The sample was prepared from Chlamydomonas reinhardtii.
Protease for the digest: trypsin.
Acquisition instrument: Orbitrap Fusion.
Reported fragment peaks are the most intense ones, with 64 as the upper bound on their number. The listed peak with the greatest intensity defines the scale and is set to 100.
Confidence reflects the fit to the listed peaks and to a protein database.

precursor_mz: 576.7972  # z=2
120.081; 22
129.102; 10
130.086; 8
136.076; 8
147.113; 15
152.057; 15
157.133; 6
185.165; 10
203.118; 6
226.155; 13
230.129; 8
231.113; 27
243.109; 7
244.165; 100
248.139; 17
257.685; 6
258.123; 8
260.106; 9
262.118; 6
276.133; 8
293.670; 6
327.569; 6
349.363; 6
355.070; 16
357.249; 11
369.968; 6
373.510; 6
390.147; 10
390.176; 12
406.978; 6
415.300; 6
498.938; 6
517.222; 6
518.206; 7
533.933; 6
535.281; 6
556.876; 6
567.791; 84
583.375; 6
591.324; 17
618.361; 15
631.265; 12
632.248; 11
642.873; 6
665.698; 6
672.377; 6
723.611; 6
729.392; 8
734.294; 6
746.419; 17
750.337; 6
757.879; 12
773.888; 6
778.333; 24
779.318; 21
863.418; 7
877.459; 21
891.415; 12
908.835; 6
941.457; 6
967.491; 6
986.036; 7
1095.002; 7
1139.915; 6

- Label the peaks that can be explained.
  y1+ 147.11, y2+ 244.17, y3+ 357.25, y5+ 618.36, y6+ 746.42, y7+ 877.46, b2+ 276.13, y1-H2O+ 129.10, y1-NH3+ 130.09, y2-H2O+ 226.16, y6-NH3+ 729.39, b2-H2O+ 258.12, b3-NH3+ 390.15, b4-H2O+ 517.22, b4-NH3+ 518.21, b5-H2O+ 631.27, b5-NH3+ 632.25, b6-H2O+ 778.33, b6-NH3+ 779.32, b7-H2O+ 891.42, a2+ 248.14, precursor-H2O++ 567.79, int. QN 243.11, int. MQ 260.11, int. NF 262.12, int. QNF 390.18, immonium F 120.08

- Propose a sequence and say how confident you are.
  1) QFMQNFLPK: almost certain